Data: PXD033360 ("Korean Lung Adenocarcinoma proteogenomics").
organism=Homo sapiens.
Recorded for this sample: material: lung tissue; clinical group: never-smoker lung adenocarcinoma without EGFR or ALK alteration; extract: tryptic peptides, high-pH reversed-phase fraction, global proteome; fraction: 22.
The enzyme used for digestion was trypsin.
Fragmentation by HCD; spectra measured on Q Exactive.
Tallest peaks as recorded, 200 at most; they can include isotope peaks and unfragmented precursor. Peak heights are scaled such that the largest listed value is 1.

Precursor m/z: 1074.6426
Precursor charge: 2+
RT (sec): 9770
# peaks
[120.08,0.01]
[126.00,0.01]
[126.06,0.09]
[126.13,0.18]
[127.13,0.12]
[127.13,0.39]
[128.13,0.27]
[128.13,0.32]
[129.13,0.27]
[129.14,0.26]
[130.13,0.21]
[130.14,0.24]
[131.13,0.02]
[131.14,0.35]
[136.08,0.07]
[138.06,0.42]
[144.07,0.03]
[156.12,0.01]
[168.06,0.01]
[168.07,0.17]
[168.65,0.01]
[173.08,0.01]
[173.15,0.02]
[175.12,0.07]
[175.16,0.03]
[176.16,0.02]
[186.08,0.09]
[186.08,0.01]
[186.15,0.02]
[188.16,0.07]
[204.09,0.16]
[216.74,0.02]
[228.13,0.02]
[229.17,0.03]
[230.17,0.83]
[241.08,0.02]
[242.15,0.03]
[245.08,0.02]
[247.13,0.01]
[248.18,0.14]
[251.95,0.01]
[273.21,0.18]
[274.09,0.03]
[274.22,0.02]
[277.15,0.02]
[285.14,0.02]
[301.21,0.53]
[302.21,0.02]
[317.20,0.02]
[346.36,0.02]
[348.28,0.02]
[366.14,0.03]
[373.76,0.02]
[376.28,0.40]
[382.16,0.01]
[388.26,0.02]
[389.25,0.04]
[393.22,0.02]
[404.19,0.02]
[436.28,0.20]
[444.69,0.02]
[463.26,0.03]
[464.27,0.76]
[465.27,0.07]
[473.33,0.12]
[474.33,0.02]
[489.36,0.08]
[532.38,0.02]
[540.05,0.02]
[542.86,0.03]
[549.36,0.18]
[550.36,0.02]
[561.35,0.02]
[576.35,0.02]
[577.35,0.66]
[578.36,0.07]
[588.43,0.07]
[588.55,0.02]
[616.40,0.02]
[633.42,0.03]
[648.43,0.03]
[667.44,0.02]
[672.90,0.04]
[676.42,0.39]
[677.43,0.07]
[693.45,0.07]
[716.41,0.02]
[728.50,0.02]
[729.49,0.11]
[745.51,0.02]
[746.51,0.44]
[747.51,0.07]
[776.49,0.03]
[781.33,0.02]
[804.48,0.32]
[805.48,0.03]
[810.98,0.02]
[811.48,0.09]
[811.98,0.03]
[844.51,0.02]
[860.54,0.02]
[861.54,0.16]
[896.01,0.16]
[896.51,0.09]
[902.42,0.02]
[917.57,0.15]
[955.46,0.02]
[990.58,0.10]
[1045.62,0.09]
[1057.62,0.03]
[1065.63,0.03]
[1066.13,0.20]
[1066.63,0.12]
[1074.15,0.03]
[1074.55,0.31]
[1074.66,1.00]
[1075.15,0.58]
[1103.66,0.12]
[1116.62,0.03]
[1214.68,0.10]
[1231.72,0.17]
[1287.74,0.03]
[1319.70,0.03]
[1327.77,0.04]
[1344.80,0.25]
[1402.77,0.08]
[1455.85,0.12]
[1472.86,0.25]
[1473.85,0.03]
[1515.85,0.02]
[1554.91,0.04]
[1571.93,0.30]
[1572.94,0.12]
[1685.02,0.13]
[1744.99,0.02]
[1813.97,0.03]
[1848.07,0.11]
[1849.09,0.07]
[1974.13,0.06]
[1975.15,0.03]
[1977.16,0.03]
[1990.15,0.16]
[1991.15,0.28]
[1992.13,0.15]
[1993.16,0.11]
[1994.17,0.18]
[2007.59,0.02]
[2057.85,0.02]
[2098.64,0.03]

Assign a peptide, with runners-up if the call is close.
* [+229.1629]-AYIVQLQIEDLTRK[+229.1629] (99%)

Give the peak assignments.
376.28: y1 +K[+229.1629] | 532.38: y2 +R | 633.42: y3 +T | 746.51: y4 +L | 861.54: y5 +D | 990.58: y6 +E | 1103.66: y7 +I | 1231.72: y8 +Q | 1344.80: y9 +L | 672.90: y9(2+) | 1472.86: y10 +Q | 1571.93: y11 +V | 1685.02: y12 +I | 1848.07: y13 +Y | 301.21: b1 +[+229.1629]-A | 464.27: b2 +Y | 577.35: b3 +I | 676.42: b4 +V | 804.48: b5 +Q | 917.57: b6 +L | 1045.62: b7 +Q | 1287.74: b9 +IE | 1402.77: b10 +D | 1515.85: b11 +L | 616.40: y3-17 | 728.50: y4-18 | 729.49: y4-17 | 844.51: y5-17 | 1327.77: y9-17 | 1455.85: y10-17 | 1554.91: y11-17 | 273.21: a1 | 436.28: a2 | 549.36: a3 | 648.43: a4 | 776.49: a5 | 1065.63: p-18(2+) | 1066.13: p-17(2+) | 228.13: int VQ | 242.15: int QL | 245.08: int ED | 277.15: int YI | 136.08: Y immonium | 230.17: intact tag | 126.13: reporter ion | 127.13: reporter ion | 127.13: reporter ion | 128.13: reporter ion | 128.13: reporter ion | 129.13: reporter ion | 129.14: reporter ion | 130.13: reporter ion | 130.14: reporter ion | 131.13: reporter ion | 131.14: reporter ion | 274.22: a1 iso1 | 302.21: b1 iso1 | 465.27: b2 iso1 | 550.36: a3 iso1 | 578.36: b3 iso1 | 677.43: b4 iso1 | 747.51: y4 iso1 | 805.48: b5 iso1 | 1066.63: p-17(2+) iso1 | 1572.94: y11 iso1

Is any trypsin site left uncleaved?
Yes: after R13 (1 in all).

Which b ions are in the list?
b1, b2, b3, b4, b5, b6, b7, b9, b10 and b11.

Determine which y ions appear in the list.
y1, y2, y3, y4, y5, y6, y7, y8, y9, y10, y11, y12 and y13.

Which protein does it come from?
Splicing factor 1 (SF1, Q15637), residues 51 to 64.